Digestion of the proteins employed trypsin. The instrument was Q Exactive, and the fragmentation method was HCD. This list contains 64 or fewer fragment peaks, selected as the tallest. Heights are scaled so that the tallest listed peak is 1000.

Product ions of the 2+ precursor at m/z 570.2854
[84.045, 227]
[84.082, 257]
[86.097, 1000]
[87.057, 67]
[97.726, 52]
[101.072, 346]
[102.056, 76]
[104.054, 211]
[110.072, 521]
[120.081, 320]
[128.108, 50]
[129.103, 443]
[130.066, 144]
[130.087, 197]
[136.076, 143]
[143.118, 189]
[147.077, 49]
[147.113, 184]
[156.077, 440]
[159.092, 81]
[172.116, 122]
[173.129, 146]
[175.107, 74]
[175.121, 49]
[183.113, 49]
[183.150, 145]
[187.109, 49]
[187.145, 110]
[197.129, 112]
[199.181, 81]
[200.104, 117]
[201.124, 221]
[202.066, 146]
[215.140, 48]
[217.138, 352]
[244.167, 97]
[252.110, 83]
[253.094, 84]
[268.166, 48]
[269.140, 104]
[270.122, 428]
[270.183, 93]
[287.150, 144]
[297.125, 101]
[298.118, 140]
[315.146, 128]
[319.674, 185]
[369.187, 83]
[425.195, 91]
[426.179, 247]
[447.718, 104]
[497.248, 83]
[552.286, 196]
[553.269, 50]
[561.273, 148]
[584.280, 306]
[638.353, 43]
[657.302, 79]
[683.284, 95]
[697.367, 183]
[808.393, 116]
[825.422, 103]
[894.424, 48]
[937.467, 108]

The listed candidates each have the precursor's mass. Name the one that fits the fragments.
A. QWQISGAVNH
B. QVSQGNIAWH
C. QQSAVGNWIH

QWQISGAVNH (A). b and y ion matches: 8 for A, 1 for B and 1 for C.

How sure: 99%
Explained peaks:
84.045,imm Q-NH3
86.097,imm L/I
87.057,imm N
101.072,a1
110.072,imm H
156.077,y1
159.092,imm W
173.129,int. IS-CO
183.113,int. IS-H2O
201.124,int. IS
252.110,y2-H2O
253.094,y2-NH3
270.122,y2
287.150,a2
298.118,b2-NH3
315.146,b2
369.187,y3
425.195,b3-H2O
426.179,b3-NH3
497.248,y5
561.273,precursor-H2O++
584.280,y6
697.367,y7
808.393,y8-NH3
825.422,y8